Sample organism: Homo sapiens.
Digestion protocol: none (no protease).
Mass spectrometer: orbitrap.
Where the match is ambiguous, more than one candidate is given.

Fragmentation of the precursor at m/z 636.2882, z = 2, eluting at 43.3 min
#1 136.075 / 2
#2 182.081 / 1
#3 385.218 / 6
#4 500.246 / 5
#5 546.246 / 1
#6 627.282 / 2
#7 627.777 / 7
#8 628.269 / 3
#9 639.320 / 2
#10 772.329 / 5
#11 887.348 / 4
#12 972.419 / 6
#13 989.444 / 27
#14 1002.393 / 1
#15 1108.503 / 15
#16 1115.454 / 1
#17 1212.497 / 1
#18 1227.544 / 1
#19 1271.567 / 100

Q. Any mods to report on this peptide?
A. No.

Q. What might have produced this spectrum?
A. RLDDRMSDTY
Probability correct: 99%

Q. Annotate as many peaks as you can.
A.
1271.567 → precursor
989.444 → b8
627.777 → precursor-NH3++
385.218 → b3
972.419 → b8-NH3
772.329 → y6
500.246 → b4
887.348 → y7
627.282 → precursor-H2O++
136.075 → imm Y
639.320 → b5-NH3
1115.454 → y9
182.081 → y1
1002.393 → y8